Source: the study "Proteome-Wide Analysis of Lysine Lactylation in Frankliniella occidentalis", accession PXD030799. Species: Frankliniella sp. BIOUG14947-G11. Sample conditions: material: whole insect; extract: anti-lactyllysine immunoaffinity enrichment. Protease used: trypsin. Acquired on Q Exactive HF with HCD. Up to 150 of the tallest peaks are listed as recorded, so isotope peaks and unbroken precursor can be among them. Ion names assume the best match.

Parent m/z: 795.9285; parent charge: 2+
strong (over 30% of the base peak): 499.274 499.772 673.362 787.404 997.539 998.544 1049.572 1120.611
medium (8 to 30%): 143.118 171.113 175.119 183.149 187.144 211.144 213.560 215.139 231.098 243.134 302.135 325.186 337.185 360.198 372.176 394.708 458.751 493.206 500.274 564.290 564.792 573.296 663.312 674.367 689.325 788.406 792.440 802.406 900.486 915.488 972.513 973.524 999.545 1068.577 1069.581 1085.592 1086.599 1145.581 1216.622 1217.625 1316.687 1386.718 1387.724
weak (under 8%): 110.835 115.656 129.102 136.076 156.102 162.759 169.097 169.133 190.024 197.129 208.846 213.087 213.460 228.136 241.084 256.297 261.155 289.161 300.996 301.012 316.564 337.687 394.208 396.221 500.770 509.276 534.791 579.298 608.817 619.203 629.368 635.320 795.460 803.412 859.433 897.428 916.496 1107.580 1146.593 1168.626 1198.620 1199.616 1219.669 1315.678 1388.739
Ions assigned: 175.119 = y1 | 629.368 = y5 | 792.440 = y6 | 1049.572 = y8 | 1120.611 = y9 | 1219.669 = y10 | 243.134 = b2 | 372.176 = b3 | 215.139 = a2 | 228.136 = int VAG | 136.076 = imm. Y
Suggested sequence: LEEVAGK(lac)YNLQVR
Conf.: 0.90
Modifications: lactylation on K7
Molecular formula: C70H115N19O23
Precursor error: +0.7 ppm
Intensity explained: 14%